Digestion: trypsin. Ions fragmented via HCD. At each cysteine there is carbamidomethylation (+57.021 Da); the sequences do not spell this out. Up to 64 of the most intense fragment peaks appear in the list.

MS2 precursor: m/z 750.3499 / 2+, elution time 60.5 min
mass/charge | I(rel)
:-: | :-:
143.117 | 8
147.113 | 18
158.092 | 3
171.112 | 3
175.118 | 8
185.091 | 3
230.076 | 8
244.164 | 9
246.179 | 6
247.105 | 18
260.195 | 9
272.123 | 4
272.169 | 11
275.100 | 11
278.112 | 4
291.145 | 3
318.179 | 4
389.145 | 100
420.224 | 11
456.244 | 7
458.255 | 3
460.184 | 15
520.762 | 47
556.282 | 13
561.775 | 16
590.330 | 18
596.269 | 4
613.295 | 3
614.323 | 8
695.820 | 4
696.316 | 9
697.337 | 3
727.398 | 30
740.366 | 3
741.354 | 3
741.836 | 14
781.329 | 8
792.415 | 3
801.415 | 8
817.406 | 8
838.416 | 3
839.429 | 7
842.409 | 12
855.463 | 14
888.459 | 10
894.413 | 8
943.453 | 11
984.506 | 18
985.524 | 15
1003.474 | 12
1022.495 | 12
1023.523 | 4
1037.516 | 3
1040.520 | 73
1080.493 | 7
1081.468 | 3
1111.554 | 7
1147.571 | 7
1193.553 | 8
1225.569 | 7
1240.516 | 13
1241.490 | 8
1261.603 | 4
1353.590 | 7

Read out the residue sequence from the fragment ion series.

The neutral mass calculated from the precursor m/z 750.3499 and charge 2+ is 1498.685 Da.

y ladder, starting at 19.018 for water plus a proton, read from the C-terminus:
y1 147.113: +128.095 = K
y2 260.195: +113.082 = L/I
y3 420.224: +160.029 = C(+57.02)
y5 590.330: +170.106 = maybe A + V, or G + L/I; order not shown
y6 727.398: +137.068 = H
y7 842.409: +115.011 = D
y8 943.453: +101.044 = T
y9 1040.520: +97.067 = P
y10 1111.554: +71.034 = A
MH+ exceeds the last y ion by 388.14, corresponding to a gap (residues unknown)

b fragments, read from the N-terminus, starting with one proton (1.007):
b2 275.100: +274.093 = maybe C(+57.02) + N; order not shown
b3 389.145: +114.045 = N
b4 460.184: +71.039 = A
b? 1080.493: +620.309 = a gap (residues unknown)
b? 1240.516: +160.023 = C(+57.02)
b? 1353.590: +113.074 = L/I
From the last b ion up to MH+ less water: 128.09 = K

That gives <274.093>NAPTDH<170.106>CLK; these steps do not settle the rest. Mass does not tell L from I, so L stands for either.

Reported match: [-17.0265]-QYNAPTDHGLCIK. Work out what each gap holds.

Gap 274.093 -> [-17.0265]-QY (274.095)
Gap 170.106 -> GL (170.106)
Whole peptide: calculated 1498.687 Da, measured 1498.685.

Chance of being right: 0.99
Labelled peaks:
389.145  b3
1040.520  y9
520.762  y9^2
727.398  y6
590.330  y5
247.105  a2
147.113  y1
460.184  b4
741.836  p-NH3^2
1240.516  b11
556.282  y10^2
842.409  y7
1022.495  y9-H2O
420.224  y3
943.453  y8
275.100  b2
260.195  y2
143.117  int GL-CO
1353.590  b12
1080.493  b10
1111.554  y10
278.112  int YN
171.112  int GL
741.354  p-H2O^2
613.295  y11^2